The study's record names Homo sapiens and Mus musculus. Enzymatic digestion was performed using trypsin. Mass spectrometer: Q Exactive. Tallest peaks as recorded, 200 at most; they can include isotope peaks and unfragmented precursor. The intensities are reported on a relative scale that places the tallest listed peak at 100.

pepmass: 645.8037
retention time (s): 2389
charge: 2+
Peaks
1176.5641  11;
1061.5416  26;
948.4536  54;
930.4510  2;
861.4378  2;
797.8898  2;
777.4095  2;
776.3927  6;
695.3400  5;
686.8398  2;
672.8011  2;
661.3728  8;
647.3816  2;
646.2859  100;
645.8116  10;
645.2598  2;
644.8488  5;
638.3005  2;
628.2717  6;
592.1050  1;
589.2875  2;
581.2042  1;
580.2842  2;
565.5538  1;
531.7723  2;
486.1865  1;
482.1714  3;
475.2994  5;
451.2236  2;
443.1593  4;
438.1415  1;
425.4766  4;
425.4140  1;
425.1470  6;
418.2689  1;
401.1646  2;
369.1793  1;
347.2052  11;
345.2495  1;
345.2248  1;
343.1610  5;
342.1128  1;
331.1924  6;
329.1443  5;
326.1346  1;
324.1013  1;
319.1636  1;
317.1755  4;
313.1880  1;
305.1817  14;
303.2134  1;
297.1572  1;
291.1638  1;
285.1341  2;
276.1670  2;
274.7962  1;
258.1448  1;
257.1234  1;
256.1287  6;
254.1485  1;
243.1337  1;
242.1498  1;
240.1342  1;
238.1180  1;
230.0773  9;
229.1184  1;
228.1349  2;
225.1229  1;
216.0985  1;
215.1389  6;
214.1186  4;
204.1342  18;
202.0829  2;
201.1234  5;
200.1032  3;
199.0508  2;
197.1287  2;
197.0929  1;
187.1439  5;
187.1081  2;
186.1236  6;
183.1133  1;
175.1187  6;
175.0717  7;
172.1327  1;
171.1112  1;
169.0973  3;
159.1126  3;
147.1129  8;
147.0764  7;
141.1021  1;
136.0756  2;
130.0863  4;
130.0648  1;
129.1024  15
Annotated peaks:
y(1)	175.1187
y(2)	276.1670
y(3)	347.2052
y(4)	475.2994
y(5)	661.3728
y(5)^2+	331.1924
y(8)	948.4536
y(9)	1061.5416
y(10)	1176.5641
b(2)	230.0773
b(3)	343.1610
y(8)-H2O	930.4510
b(3)-NH3	326.1346
a(2)	202.0829
precursor^2+	645.8116
int IG	171.1112
int DI-CO	201.1234
int DI	229.1184
int DIGD	401.1646
Candidate: NDIGDDWKATR - 0.90
Modified residues: none; Intensity explained: 34%; Cleavages seen: 8 of 10; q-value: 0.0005; Organism: Gallus gallus; Cleavage: one end was not made by the enzyme; Order taken from the database: G4-D6